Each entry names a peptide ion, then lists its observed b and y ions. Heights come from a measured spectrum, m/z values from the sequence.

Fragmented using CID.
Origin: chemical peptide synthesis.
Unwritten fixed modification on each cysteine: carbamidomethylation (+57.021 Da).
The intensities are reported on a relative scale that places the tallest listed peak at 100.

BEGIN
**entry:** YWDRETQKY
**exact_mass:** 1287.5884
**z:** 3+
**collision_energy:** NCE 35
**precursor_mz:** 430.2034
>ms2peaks
(182.081 4) [y1]
(310.176 1) [y2]
(350.150 14) [b2]
(375.664 2) [b5(2+)]
(412.717 8) [y6(2+)]
(470.230 100) [y7(2+)]
(539.282 2) [y4]
(554.265 4) [b8(2+)]
(563.270 92) [y8(2+)]
(979.427 1) [b7]
END

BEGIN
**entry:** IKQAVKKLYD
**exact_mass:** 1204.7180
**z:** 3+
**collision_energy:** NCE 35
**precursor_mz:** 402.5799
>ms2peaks
(134.045 5) [y1]
(242.186 4) [b2]
(270.679 2) [b5(2+)]
(297.108 5) [y2]
(333.695 2) [y5(2+)]
(370.245 2) [b3]
(383.229 4) [y6(2+)]
(418.747 2) [y7(2+)]
(441.282 3) [b4]
(455.316 7) [b8(2+)]
(482.777 39) [y8(2+)]
(536.847 24) [b9(2+)]
(538.287 21) [y4]
(540.350 3) [b5]
(546.824 100) [y9(2+)]
(666.382 10) [y5]
(668.445 2) [b6]
(765.451 2) [y6]
(796.540 2) [b7]
(836.488 2) [y7]
END

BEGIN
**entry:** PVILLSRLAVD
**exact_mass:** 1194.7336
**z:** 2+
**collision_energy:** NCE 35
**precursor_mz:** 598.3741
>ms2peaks
(197.128 6) [b2]
(233.113 14) [y2]
(304.150 2) [y3]
(310.213 9) [b3]
(390.261 6) [b7(2+)]
(417.234 4) [y4]
(423.297 10) [b4]
(446.803 16) [b8(2+)]
(482.321 84) [b9(2+)]
(531.855 100) [b10(2+)]
(536.381 13) [b5]
(573.336 7) [y5]
(623.413 5) [b6]
(660.367 23) [y6]
(773.452 20) [y7]
(779.514 12) [b7]
(886.536 15) [y8]
(892.598 17) [b8]
(963.635 71) [b9]
(999.620 17) [y9]
(1062.703 2) [b10]
END

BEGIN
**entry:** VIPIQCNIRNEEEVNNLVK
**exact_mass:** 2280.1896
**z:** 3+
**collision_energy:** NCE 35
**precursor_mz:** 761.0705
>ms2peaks
(672.349 2) [y11(2+)]
(929.957 5) [y15(2+)]
(961.973 2) [b16(2+)]
(1035.026 100) [y17(2+)]
(1068.049 5) [b18(2+)]
END

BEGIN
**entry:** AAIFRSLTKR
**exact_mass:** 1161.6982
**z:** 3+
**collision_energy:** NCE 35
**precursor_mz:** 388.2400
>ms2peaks
(143.081 3) [b2]
(175.119 2) [y1]
(404.262 3) [y3]
(454.277 21) [y7(2+)]
(510.819 100) [y8(2+)]
(546.338 11) [y9(2+)]
(559.335 2) [b5]
END